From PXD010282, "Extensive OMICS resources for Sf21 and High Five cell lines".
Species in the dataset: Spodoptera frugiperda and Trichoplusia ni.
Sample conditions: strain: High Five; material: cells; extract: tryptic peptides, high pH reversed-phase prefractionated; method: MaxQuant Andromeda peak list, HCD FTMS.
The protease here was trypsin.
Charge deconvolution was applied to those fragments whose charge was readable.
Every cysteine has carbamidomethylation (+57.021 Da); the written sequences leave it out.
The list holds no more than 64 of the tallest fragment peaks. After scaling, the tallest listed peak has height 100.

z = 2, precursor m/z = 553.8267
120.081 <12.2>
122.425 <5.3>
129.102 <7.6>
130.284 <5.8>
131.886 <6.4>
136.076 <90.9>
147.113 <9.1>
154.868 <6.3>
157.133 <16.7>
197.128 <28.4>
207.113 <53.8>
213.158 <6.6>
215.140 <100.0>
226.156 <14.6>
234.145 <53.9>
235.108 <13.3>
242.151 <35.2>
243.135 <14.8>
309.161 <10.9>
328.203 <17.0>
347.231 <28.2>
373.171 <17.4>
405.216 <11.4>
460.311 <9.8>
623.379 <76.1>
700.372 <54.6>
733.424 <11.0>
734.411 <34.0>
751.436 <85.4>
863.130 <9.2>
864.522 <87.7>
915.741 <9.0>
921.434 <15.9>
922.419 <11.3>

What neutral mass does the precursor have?
1105.639 Da, the result of (m/z minus 1.00728) times 2.

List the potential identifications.
1) EIIQYLLSK - 99%

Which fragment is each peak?
y1 (147.11), y2 (234.15), y3 (347.23), y4 (460.31), y5 (623.38), y6 (751.44), y7 (864.52), b2 (243.14), y1-H2O (129.10), y6-H2O (733.42), y6-NH3 (734.41), a2 (215.14), IQ internal (242.15), IQY internal (405.22), immonium Y (136.08)

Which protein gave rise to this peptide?
Palmitoyltransferase (LOC118263514, A0A2H1VR64, Spodoptera frugiperda), residues 86 to 94.

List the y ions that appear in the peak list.
y1, y2, y3, y4, y5, y6 and y7.

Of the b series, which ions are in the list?
b2.

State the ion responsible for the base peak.
The ion at m/z 215.140 is a2, corresponding to the first 2 residues (EI), charge 1+, minus CO.